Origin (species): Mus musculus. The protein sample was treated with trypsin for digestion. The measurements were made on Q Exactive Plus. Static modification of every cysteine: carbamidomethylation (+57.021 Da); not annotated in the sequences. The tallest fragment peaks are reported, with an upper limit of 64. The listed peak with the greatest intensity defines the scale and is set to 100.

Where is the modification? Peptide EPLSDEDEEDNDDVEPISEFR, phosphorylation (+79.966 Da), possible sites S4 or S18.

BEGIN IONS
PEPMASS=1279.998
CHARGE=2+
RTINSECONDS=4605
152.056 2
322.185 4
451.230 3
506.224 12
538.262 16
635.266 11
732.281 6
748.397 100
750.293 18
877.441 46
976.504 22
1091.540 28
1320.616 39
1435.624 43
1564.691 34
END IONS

The signal assigned to y6 at 748.397, y7 at 877.441 and y12 at 1435.624 is compatible with S4 and not with S18. S4 carries the modification: EPLS[Phospho]DEDEEDNDDVEPISEFR.

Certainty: high
Marked peaks: y2 (322.185); y3 (451.230); y4 (538.262); y6 (748.397); y7 (877.441); y8 (976.504); y9 (1091.540); y11 (1320.616); y12 (1435.624); y13 (1564.691)